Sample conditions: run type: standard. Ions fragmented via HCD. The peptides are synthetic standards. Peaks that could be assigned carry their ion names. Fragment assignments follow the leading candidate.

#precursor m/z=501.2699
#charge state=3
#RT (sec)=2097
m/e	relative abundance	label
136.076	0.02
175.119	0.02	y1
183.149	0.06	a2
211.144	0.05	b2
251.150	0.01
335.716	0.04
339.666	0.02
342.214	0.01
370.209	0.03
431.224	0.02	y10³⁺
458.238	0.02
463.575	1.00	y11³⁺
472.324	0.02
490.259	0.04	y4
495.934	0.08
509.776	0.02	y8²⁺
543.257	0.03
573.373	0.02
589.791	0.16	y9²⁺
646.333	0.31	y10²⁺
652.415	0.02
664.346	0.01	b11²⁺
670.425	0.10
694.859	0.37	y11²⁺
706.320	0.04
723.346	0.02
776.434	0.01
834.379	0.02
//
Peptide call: LPLC[Carbamidomethyl]RPQFLSDR [99%]
PTMs: carbamidomethylation on C4 | Formula: C66H108N20O18S | Matched intensity: 80% | Bonds covered: 6 of 11 | Measured neutral mass: 1500.788 Da | Order not shown by the fragments: R5-F8, L9-D11